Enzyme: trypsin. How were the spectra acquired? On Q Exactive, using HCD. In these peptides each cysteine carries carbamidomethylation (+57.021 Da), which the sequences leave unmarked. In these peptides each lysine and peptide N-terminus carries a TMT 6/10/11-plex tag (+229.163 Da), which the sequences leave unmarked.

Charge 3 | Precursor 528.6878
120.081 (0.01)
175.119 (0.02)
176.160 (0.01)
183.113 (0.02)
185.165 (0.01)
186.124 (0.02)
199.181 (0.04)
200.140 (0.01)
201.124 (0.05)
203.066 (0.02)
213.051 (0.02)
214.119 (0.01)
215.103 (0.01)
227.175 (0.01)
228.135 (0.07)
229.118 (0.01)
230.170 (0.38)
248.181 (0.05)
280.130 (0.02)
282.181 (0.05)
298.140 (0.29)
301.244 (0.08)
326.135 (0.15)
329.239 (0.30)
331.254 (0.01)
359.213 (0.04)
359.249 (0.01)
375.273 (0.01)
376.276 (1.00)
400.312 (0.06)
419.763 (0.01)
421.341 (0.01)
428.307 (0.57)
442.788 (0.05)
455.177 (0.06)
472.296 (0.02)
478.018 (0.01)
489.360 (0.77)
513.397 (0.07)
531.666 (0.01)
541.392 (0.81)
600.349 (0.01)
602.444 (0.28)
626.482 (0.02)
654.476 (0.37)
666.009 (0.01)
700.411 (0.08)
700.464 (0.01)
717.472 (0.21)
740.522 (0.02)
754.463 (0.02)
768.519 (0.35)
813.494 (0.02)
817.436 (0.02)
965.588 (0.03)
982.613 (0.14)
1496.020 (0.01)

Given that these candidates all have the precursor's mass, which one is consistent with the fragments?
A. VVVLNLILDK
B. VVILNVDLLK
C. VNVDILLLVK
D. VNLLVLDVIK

Option B, VVILNVDLLK.

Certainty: 99%
Ions assigned:
y1 376.28
b3 541.39
y2 489.36
b2 428.31
intact tag 230.17
b4 654.48
b5 768.52
b1 329.24
y3 602.44
y4 717.47
b7 982.61
a1 301.24
internal LN 228.14
a3 513.40
a2 400.31
internal DL-28 201.12
internal IL-28 199.18
b7-17 965.59
internal NV-28 186.12
a5 740.52
a4 626.48
internal IL 227.18
internal VD 215.10
internal LN-28 200.14
internal DL 229.12
internal NV 214.12
y1-17 359.25